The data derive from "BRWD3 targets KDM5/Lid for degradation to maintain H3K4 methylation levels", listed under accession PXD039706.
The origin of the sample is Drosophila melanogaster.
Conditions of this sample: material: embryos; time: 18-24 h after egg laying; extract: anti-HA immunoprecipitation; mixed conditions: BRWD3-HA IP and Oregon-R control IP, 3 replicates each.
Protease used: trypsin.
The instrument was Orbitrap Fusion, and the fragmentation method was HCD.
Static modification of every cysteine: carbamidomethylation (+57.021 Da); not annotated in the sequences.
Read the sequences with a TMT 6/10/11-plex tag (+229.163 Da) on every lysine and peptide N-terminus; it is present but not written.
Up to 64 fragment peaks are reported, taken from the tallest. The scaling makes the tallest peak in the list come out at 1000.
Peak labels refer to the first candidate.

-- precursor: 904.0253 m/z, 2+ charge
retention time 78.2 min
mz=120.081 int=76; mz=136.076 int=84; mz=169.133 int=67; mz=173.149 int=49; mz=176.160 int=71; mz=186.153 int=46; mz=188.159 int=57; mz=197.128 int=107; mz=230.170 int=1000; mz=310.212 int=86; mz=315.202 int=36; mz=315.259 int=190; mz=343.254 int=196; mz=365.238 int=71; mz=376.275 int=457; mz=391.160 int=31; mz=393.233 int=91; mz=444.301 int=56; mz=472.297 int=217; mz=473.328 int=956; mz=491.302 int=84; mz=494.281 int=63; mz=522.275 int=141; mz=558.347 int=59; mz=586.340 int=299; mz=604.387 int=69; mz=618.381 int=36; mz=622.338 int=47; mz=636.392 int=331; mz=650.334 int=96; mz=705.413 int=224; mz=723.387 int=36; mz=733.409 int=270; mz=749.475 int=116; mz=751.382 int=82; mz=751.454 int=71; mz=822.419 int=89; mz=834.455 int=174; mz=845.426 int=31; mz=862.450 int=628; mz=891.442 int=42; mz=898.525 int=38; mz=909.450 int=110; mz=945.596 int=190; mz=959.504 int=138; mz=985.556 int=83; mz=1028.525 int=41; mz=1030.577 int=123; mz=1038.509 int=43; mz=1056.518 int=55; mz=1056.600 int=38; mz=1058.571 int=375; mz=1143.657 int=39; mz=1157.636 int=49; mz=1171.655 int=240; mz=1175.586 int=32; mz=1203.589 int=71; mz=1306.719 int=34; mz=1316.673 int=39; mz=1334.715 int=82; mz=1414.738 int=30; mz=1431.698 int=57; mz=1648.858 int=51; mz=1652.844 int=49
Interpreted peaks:
- y1 +K, 376.275
- y2 +P, 473.328
- y3 +Y, 636.392
- y4 +I, 749.475
- y6 +PV, 945.596
- b1 +I, 343.254
- b2 +E, 472.297
- b3 +N, 586.340
- b4 +F, 733.409
- b5 +E, 862.450
- b6 +P, 959.504
- b7 +V, 1058.571
- b8 +I, 1171.655
- b9 +Y, 1334.715
- y3-H2O, 618.381
- b5-NH3, 845.426
- b10-NH3, 1414.738
- a1, 315.259
- a2, 444.301
- a3, 558.347
- a4, 705.413
- a5, 834.455
- a7, 1030.577
- a8, 1143.657
- a9, 1306.719
- internal PV-CO, 169.133
- internal PV, 197.128
- internal PVI, 310.212
- internal ENF, 391.160
- immonium F, 120.081
- immonium Y, 136.076
- tag ion, 230.170
Potential peptides:
1) IENFEPVIYPK	99%
Calculated monoisotopic mass: 1806.0333 Da
Precursor mass error: +1.5 ppm
Explained intensity: 78%
Bond coverage: 10 of 10
Taxon: Drosophila melanogaster